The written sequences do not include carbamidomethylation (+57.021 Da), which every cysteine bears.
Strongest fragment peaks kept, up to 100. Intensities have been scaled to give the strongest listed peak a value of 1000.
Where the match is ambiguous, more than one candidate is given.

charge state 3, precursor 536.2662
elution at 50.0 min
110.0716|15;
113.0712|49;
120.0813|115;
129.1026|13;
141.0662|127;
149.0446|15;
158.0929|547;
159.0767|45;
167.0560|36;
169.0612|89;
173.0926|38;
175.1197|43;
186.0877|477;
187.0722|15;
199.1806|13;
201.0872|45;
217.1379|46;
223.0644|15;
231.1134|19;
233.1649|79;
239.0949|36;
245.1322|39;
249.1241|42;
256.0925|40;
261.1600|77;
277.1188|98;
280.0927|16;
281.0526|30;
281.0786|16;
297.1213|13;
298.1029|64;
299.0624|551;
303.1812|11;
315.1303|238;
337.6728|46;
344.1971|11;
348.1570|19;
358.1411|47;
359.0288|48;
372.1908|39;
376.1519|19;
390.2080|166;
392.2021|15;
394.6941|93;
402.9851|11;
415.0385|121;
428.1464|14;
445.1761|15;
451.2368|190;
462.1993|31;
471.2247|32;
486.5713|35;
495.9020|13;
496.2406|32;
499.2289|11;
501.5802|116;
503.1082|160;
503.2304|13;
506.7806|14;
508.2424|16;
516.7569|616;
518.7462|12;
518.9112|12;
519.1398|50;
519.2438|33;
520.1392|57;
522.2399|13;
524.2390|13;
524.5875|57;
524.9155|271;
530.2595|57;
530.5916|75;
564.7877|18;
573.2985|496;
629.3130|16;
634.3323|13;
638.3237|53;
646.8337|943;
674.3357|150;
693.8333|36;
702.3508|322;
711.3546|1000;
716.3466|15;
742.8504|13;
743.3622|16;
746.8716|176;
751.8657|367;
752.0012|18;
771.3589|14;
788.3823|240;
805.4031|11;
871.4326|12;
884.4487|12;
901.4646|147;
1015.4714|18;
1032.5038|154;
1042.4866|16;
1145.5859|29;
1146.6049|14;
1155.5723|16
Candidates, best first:
  NAEFIMLNHFSQR | high
Molecular formula: C71H107N21O20S
Theoretical neutral mass: 1605.7722 Da
Bond coverage: 11 of 12
Source protein: Zinc phosphodiesterase ELAC protein 2 (ELAC2, Q9BQ52)
Protein positions: 716-728
Species: Homo sapiens
Observed mass: 1605.777 Da
Explained peaks: 175.1197 -> y1 | 303.1812 -> y2 | 390.2080 -> y3 | 674.3357 -> y5 | 337.6728 -> y5^2+ | 788.3823 -> y6 | 394.6941 -> y6^2+ | 901.4646 -> y7 | 451.2368 -> y7^2+ | 1032.5038 -> y8 | 516.7569 -> y8^2+ | 1145.5859 -> y9 | 573.2985 -> y9^2+ | 646.8337 -> y10^2+ | 711.3546 -> y11^2+ | 746.8716 -> y12^2+ | 186.0877 -> b2 | 315.1303 -> b3 | 462.1993 -> b4 | 771.3589 -> y6-NH3 | 1015.4714 -> y8-NH3 | 508.2424 -> y8-NH3^2+ | 564.7877 -> y9-NH3^2+ | 638.3237 -> y10-NH3^2+ | 702.3508 -> y11-H2O^2+ | 169.0612 -> b2-NH3 | 297.1213 -> b3-H2O | 298.1029 -> b3-NH3 | 445.1761 -> b4-NH3 | 158.0929 -> a2 | 530.2595 -> p-H2O^3+ | 530.5916 -> p-NH3^3+ | 173.0926 -> internal AE-CO | 201.0872 -> internal AE | 217.1379 -> internal IM-CO | 233.1649 -> internal FI-CO | 245.1322 -> internal IM | 249.1241 -> internal EF-CO | 261.1600 -> internal FI | 277.1188 -> internal EF | 348.1570 -> internal AEF | 392.2021 -> internal FIM | 110.0716 -> immonium H | 120.0813 -> immonium F

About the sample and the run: The analysed material came from Homo sapiens. MS/MS fragmentation: HCD.